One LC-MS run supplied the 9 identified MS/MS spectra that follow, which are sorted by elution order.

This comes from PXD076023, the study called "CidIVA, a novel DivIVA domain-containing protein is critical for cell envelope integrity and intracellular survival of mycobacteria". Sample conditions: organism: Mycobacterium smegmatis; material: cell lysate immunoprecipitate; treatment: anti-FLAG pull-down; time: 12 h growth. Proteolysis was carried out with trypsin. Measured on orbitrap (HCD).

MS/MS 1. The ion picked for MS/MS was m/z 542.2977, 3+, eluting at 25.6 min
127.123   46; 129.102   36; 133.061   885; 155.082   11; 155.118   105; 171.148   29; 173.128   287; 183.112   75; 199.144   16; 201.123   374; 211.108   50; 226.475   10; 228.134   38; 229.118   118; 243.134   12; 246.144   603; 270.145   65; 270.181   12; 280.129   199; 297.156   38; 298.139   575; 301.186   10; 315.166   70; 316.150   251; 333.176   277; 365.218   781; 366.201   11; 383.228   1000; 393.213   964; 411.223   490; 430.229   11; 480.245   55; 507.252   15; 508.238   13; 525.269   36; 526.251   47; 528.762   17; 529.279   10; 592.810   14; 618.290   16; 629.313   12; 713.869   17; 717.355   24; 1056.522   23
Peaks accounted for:
ion	m/z
y(9)++	480.25
y(10)	1056.52
y(10)++	528.76
y(11)++	592.81
y(13)++	713.87
b(2)	199.14
a(2)	171.15
Peptide: VVIEKPFGHDLGSAR - probable, 90%

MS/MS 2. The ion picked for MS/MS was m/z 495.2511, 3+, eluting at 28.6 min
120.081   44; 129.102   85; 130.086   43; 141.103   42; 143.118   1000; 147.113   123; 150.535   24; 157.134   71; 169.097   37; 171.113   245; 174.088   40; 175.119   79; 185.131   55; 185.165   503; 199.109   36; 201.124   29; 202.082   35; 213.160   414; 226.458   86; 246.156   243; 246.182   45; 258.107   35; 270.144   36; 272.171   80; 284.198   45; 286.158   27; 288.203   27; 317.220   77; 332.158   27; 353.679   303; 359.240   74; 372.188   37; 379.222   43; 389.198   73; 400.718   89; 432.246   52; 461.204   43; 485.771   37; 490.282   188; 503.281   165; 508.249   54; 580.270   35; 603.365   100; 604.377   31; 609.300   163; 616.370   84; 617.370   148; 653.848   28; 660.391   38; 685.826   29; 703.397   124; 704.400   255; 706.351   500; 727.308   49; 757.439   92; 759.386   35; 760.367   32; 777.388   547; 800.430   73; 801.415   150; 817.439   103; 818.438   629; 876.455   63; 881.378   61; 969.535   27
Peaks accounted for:
ion	m/z
y(1)	175.12
y(2)	288.20
y(3)	359.24
y(4)	490.28
y(5)	603.37
y(6)	660.39
y(7)	757.44
y(7)++	379.22
y(12)++	685.83
b(2)	185.13
b(5)	580.27
b(6)	727.31
b(8)	881.38
y(9)-H2O++	508.25
b(7)-CH4SO	760.37
a(2)	157.13
Peptide: LAEHEM[Oxidation]PGLMALR - probable, 90%
Probable second peptide in the scan: GLNSLADAVK (2+, m/z 494.28): y(1) 147.11, b(2) 171.11, y(2) 246.18, y(3) 317.22, b(4) 372.19, y(4) 432.25, y(5) 503.28, y(6) 616.37, y(7) 703.40, y(8) 817.44

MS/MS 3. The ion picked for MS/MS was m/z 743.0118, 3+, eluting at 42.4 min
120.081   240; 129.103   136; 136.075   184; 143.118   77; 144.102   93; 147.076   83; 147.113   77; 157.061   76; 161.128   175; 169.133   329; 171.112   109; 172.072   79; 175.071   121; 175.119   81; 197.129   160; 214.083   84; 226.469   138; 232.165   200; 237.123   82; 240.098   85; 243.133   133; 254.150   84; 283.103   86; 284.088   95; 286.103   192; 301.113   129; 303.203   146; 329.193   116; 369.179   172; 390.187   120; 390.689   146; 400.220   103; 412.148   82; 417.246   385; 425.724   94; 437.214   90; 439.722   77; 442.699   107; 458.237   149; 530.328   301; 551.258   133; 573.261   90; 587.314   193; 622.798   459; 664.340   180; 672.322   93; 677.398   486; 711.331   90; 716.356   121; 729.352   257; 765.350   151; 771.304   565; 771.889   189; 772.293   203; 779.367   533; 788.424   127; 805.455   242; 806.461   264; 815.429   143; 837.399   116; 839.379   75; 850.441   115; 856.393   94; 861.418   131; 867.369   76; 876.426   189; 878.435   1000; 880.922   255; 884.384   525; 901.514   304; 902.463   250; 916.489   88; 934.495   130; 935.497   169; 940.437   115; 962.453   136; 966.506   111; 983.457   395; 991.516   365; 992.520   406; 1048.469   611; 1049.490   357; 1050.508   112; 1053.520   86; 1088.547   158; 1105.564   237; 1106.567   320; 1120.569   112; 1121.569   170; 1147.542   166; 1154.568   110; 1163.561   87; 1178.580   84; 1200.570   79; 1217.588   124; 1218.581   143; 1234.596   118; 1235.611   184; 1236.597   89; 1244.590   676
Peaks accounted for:
ion	m/z
y(1)	175.12
y(3)	329.19
y(4)	458.24
y(5)	573.26
y(6)	672.32
y(7)	729.35
y(8)	876.43
y(10)	1048.47
y(11)	1147.54
y(12)	1244.59
y(12)++	622.80
b(7)	771.30
b(8)	884.38
b(8)++	442.70
b(9)	983.46
b(12)	1236.60
b(8)-NH3	867.37
b(12)-H2O	1218.58
a(8)	856.39
int PVG	254.15
int PVGD	369.18
immonium F	120.08
Peptide: AGHFDNEIVPVGDFGVDEGPR - probable, 90%
Probable second peptide in the scan: AVVDGKPADIVNFSVEPDVTR (3+, m/z 743.39): b(2) 171.11, y(5) 587.31, y(6) 716.36, y(7) 815.43, y(8) 902.46, y(10) 1163.56

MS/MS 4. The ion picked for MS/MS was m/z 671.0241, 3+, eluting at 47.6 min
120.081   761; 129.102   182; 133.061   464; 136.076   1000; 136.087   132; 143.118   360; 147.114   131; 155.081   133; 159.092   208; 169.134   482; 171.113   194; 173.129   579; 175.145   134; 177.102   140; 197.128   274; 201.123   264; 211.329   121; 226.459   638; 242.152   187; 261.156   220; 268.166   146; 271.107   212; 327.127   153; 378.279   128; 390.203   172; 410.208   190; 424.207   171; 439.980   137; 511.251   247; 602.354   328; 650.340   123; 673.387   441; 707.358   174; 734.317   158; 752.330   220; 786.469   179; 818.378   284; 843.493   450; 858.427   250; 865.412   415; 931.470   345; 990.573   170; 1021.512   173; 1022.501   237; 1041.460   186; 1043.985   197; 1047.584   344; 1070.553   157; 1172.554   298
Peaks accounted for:
ion	m/z
y(1)	147.11
y(6)	602.35
y(7)	673.39
y(8)	786.47
y(9)	843.49
y(10)	990.57
y(11)	1047.58
b(8)	752.33
b(9)	865.41
b(11)	1021.51
b(11)++	511.25
y(1)-H2O	129.10
y(2)-NH3	201.12
b(8)-H2O	734.32
b(9)-H2O++	424.21
immonium F	120.08
Peptide: GGTHNTPSLVGFGLAAELAAK - probable, 90%

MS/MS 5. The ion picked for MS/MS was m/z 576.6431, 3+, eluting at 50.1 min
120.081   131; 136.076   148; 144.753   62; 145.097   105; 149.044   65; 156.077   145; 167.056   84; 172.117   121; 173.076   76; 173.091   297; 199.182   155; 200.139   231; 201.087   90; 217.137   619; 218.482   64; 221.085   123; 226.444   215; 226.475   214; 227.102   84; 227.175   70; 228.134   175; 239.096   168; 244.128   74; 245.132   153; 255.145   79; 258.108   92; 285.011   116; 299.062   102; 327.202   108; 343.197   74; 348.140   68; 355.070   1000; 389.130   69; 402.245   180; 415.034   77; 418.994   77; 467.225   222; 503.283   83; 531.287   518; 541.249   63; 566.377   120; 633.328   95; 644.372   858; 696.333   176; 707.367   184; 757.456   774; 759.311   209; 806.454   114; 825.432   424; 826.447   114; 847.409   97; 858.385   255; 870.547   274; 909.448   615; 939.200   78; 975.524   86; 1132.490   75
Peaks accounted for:
ion	m/z
y(3)	402.25
y(4)	531.29
y(5)	644.37
y(6)	757.46
y(7)	870.55
b(2)	201.09
b(3)	258.11
b(8)	759.31
b(9)	858.39
a(2)	173.09
int TDGD	389.13
Peptide: AEGLTDGDVLLLENIR - confident, 99%

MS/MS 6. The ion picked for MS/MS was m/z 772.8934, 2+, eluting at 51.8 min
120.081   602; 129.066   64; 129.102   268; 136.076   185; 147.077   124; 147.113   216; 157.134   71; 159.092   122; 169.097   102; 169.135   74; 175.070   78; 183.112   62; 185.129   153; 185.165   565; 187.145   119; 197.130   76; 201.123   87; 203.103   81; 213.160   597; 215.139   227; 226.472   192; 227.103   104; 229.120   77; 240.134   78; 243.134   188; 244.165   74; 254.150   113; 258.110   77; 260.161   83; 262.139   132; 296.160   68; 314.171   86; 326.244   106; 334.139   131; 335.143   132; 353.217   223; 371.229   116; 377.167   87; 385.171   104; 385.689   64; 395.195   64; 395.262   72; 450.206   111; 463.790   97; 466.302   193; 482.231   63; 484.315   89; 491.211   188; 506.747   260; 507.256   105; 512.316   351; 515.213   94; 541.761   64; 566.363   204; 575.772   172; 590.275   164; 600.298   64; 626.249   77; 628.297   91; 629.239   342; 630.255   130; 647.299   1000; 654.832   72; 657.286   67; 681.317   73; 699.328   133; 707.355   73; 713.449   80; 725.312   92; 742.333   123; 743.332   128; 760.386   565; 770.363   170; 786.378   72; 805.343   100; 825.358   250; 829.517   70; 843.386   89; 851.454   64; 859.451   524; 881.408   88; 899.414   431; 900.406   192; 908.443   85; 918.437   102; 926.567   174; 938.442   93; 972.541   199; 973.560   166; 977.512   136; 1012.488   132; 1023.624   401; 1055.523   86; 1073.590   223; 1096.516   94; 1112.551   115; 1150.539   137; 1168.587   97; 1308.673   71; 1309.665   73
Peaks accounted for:
ion	m/z
y(2)	147.08
y(3)	260.16
b(2)	243.13
b(3)	314.17
b(7)	628.30
b(8)	699.33
b(9)	770.36
b(10)	899.41
b(11)	1012.49
y(2)-H2O	129.07
b(3)-H2O	296.16
b(5)-H2O	482.23
b(8)-H2O	681.32
b(10)-H2O	881.41
a(2)	215.14
a(7)	600.30
Peptide: EIAADGAAAEISSVLAG - probable, 90%

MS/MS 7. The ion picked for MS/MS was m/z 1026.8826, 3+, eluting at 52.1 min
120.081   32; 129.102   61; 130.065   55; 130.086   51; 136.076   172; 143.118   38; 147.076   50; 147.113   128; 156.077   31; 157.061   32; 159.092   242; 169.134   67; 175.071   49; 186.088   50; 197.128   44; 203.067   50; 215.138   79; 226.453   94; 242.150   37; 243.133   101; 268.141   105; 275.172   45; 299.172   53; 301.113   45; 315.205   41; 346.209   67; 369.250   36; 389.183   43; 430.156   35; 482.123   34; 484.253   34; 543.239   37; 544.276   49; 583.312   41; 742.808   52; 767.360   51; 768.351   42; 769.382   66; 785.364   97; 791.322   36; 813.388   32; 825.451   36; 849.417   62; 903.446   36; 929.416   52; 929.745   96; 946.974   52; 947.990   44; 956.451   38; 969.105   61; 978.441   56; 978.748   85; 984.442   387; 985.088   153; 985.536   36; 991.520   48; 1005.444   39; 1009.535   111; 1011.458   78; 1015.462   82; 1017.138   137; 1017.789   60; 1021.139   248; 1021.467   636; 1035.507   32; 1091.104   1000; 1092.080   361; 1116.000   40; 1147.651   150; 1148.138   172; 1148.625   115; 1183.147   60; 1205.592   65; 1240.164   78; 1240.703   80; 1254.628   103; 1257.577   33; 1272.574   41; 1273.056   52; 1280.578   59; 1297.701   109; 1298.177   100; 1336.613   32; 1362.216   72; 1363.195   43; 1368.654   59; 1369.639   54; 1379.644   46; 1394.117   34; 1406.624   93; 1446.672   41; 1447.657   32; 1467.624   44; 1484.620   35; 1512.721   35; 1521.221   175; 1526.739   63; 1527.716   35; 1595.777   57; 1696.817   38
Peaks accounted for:
ion	m/z
y(19)++	1091.10
y(20)++	1147.65
y(21)++	1183.15
y(22)++	1240.16
y(23)++	1297.70
y(24)++	1362.22
b(2)	243.13
b(7)	785.36
b(7)-H2O	767.36
b(7)-NH3	768.35
a(2)	215.14
int NAI	299.17
int DNA	301.11
int EDNA	430.16
Peptide: EIIEDNAIPDDVTIQVLTQSRPELITR - probable, 85%

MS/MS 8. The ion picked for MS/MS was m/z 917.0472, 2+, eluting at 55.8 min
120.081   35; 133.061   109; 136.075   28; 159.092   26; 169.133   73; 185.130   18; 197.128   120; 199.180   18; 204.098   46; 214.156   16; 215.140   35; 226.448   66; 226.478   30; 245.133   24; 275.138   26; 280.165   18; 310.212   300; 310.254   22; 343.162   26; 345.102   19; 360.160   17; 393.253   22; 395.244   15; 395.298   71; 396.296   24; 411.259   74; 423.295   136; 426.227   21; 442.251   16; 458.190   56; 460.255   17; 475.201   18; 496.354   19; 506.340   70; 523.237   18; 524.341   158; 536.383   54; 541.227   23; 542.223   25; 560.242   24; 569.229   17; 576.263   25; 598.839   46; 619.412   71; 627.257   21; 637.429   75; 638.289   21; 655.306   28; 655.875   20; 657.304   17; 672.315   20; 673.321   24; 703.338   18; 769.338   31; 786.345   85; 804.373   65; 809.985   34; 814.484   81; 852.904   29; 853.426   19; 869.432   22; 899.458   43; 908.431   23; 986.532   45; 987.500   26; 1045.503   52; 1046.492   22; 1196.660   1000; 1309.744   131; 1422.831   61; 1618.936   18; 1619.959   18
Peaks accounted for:
ion	m/z
y(4)	460.26
y(8)	814.48
y(10)	986.53
y(12)	1196.66
y(12)++	598.84
y(13)	1309.74
y(14)	1422.83
y(16)	1618.94
y(16)++	809.99
b(2)	215.14
b(4)	411.26
b(5)	524.34
b(6)	637.43
b(2)-H2O	197.13
b(4)-H2O	393.25
b(5)-H2O	506.34
b(6)-H2O	619.41
int LA	185.13
int PVL	310.21
int LGDG	343.16
int PVLI	423.30
Peptide: LTPVLIPLGDGLLAAVRD - probable, 90%

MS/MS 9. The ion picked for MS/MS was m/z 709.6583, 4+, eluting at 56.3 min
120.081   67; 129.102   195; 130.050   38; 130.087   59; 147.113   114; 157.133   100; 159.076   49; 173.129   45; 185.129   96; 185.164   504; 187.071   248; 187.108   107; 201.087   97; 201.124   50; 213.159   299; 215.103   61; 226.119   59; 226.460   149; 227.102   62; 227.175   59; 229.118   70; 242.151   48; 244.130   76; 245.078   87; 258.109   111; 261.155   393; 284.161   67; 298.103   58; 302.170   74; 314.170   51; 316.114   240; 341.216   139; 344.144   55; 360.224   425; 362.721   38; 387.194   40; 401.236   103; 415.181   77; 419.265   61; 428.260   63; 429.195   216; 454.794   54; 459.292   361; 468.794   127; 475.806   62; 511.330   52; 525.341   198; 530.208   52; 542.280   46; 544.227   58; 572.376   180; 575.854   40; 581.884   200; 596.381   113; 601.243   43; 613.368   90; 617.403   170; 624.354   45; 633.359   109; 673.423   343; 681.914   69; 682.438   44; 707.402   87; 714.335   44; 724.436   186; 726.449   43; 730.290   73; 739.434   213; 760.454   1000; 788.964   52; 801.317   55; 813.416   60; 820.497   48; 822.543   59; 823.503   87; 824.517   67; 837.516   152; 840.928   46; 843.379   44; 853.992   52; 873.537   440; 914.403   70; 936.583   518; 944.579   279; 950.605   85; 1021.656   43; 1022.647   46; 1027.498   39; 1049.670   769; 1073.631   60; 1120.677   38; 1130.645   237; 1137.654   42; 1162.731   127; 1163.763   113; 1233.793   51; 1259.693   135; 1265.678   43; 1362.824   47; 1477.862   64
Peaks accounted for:
ion	m/z
y(1)	147.11
y(2)	261.16
y(3)	360.22
y(4)	459.29
y(5)	572.38
y(6)	673.42
y(7)	760.45
y(8)	873.54
y(9)	944.58
y(10)	1073.63
y(11)	1130.65
y(12)	1259.69
b(2)	213.16
b(3)	341.22
b(6)	613.37
b(8)	823.50
b(9)	936.58
b(9)++	468.79
b(10)	1049.67
b(10)++	525.34
b(11)++	581.88
b(12)	1233.79
b(12)++	617.40
b(13)	1362.82
b(13)++	681.91
b(14)	1477.86
b(14)++	739.43
b(15)++	788.96
y(1)-H2O	129.10
y(1)-NH3	130.09
y(2)-NH3	244.13
a(2)	185.16
int IA-CO	157.13
int EG-CO	159.08
int LS-CO	173.13
int IA	185.13
int EG	187.07
int DV-CO	187.11
int AE	201.09
int LS	201.12
int DV	215.10
int LL	227.18
int VE	229.12
int IQ	242.15
int ED	245.08
int GEA	258.11
int LST-H2O	284.16
int AED-H2O	298.10
int LST	302.17
int IAE	314.17
int AED	316.11
int EDV	344.14
int STLV	401.24
int AEDV	415.18
int IAED	429.20
Peptide: VIQSGKPLLIIAEDVEGEALSTLVVNK - confident, 99%